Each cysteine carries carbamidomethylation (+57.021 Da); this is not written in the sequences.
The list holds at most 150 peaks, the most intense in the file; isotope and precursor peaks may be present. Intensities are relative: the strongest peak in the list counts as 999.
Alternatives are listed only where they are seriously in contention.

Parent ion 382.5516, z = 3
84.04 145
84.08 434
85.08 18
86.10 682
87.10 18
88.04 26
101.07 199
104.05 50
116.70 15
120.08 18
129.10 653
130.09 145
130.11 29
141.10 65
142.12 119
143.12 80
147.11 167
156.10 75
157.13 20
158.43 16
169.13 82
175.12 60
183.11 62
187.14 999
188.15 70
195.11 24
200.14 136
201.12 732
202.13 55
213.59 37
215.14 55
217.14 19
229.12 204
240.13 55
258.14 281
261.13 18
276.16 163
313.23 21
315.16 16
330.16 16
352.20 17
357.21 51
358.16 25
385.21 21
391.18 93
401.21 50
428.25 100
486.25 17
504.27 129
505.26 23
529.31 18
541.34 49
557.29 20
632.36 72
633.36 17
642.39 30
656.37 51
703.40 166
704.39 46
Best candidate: TIDLAKLDEK
Est. probability: 0.80
Alternatives: TIDIAKLDEK (0.15)
Precursor neutral mass: 1144.633 Da
Peak assignments, taking the likeliest candidate: 187.14 a2, 201.12 int ID-CO, 86.10 imm(L/I), 129.10 y1-H2O, 84.08 imm(K-NH3), 258.14 y2-H2O, 229.12 int ID, 147.11 y1, 703.40 y6, 276.16 y2, 130.09 y1-NH3, 84.04 imm(E-H2O), 200.14 int AK, 504.27 y4, 428.25 int DLAK, 391.18 y3, 632.36 y5, 188.15 a2 isotope, 215.14 b2, 202.13 int ID-CO isotope, 357.21 int KLD, 704.39 y6 isotope, 130.11 y1-H2O isotope, 88.04 imm(D), 313.23 int LAK, 87.10 imm(L/I) isotope, 85.08 imm(K-NH3) isotope, 352.20 y6 2+, 486.25 y4-H2O, 633.36 y5 isotope, 330.16 b3

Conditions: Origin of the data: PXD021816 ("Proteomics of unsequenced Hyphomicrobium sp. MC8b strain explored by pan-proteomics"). The sample under study is from Hyphomicrobium sp. MC8b. Recorded for this sample: strain: MC8b; material: cells; medium: mineral minimal medium; time: exponential phase; genome: PRJEB40967. Digestion was done with trypsin. Measured on Q Exactive HF.